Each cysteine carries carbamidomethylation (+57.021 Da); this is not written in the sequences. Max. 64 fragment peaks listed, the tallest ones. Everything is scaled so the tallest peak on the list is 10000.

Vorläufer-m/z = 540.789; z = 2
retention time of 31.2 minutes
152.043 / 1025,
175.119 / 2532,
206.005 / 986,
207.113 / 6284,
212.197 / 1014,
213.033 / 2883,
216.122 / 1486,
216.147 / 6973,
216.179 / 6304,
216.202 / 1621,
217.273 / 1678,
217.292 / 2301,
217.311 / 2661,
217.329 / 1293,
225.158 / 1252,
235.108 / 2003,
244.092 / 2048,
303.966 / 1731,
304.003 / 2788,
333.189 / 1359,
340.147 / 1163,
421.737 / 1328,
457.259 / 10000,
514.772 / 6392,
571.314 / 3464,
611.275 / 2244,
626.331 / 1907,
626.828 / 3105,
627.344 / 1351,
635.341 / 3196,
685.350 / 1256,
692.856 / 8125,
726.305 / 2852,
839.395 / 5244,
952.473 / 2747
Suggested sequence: KLIDYDSAR [99%]
Molecular formula: C47H77N13O16
Monoisotopic mass: 1079.5611 Da
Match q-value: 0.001
Precursor neutral mass: 1079.563 Da
Order taken from the database: Y5-D6, S7-A8
Assignments: y7 at 839.395 | y6 at 726.305 | y8 at 952.473 | y1 at 175.119 | y5 at 611.275 | y3 at 333.189 | b2-NH3 at 225.158

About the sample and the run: The sample originates from Danio rerio. Proteolysis: trypsin. Instrument: Q Exactive HF; fragmentation: HCD.